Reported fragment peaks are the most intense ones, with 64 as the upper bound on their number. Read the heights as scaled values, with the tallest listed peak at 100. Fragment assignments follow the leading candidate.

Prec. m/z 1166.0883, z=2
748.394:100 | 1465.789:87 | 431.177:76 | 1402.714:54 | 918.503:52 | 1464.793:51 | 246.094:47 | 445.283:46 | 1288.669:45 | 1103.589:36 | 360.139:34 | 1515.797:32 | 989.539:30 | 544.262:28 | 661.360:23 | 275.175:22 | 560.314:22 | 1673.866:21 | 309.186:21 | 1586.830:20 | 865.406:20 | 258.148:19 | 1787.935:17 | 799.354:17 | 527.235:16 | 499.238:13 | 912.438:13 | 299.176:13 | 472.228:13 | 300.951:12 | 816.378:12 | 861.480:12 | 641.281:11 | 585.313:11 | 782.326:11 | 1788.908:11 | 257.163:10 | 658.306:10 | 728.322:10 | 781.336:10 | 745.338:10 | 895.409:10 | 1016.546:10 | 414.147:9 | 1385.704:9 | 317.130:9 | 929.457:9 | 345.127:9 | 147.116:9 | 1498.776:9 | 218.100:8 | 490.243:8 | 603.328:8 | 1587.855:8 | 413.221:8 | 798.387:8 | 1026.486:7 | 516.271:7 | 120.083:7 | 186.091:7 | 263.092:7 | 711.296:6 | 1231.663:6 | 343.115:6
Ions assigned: 147.116: y1, 186.091: int. NA, 218.100: a2, 246.094: b2, 257.163: y2-H2O, 258.148: y2-NH3, 275.175: y2, 299.176: int. NAL, 317.130: int. MNA, 343.115: b3-NH3, 360.139: b3, 413.221: int. NALN, 414.147: b4-NH3, 431.177: b4, 445.283: y4, 527.235: b5-NH3, 544.262: b5, 560.314: y5, 641.281: b6-NH3, 658.306: b6, 661.360: y6, 745.338: b7, 748.394: y7, 799.354: b8-NH3, 816.378: b8, 861.480: y8, 912.438: b9-NH3, 918.503: y9, 929.457: b9, 989.539: y10, 1026.486: b10-NH3, 1103.589: y11, 1288.669: y13, 1402.714: y14, 1498.776: y15-NH3, 1515.797: y15, 1586.830: y16, 1673.866: y17
Putative peptide: NMNALNSALNGQNAGISTDGIQK (0.99)
Formula: C94H159N31O36S | Precursor mass error: +14.4 ppm | Backbone bonds with an ion: 19 of 22 | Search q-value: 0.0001 | Residues whose order the peaks leave open: N1-M2, G11-Q12, G20-I21

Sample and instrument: Sample details: material: bacterial cells; medium: meat simulation medium; time: exponential growth phase. The enzyme used for digestion was trypsin. Tandem mass spectra were obtained on Q Exactive HF-X by means of HCD fragmentation.